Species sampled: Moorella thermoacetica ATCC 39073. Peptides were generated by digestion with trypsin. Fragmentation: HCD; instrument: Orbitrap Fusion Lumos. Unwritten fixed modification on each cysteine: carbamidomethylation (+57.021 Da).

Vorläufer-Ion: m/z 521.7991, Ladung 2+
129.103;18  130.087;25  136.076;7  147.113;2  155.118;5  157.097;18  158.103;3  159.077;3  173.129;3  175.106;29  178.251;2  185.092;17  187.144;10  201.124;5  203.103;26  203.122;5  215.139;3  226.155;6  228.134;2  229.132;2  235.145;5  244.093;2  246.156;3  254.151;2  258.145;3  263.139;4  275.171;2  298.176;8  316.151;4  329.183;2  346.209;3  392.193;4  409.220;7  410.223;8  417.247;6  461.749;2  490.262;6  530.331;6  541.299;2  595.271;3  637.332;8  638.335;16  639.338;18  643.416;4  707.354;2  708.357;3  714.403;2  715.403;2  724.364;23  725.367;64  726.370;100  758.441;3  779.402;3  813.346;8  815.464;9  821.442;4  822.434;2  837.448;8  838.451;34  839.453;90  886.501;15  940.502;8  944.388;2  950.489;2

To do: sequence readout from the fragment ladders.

Precursor at m/z 521.7991 and 2+, hence neutral mass 1041.584 Da.

From the C-terminus, the y series, with water plus one proton (19.018) as its origin:
y1 147.113: +128.095 = K
y2 275.171: +128.058 = Q
y3 346.209: +71.038 = A
y4 417.247: +71.038 = A
y5 530.331: +113.084 = L/I
y6 643.416: +113.085 = L/I
y7 758.441: +115.025 = D
y8 815.464: +57.023 = G
y9 886.501: +71.037 = A
MH+ exceeds the last y ion by 156.09, corresponding to a gap that may be R, or G + V (this step gives no order)

With a proton (1.007) as the starting point, the b ladder from the N-terminus reads:
b? 157.097: +156.090 = a gap that may be R, or G + V (this step gives no order)
b? 228.134: +71.037 = A

That gives (156.090 Da)AGDLLAAQK; these steps do not settle the rest. Any L could be I.

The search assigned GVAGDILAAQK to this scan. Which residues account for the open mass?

156.090: GV, 156.090 by calculation
Its calculated mass is 1041.582 Da, and the precursor gives 1041.584.

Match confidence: high
Assignments:
a2: 129.103
y1-NH3: 130.087
y1: 147.113
b2: 157.097
b2 isotope: 158.103
b3: 228.134
y2-NH3: 258.145
y2: 275.171
y3-NH3: 329.183
y3: 346.209
y4: 417.247
y5: 530.331
y6: 643.416
y7: 758.441
y8: 815.464
y9: 886.501
Looks chimeric with: TTISDIYAR [z=2] - b2 203.103, y2 246.156, y3 409.220, y5 637.332, y6 724.364, y7 837.448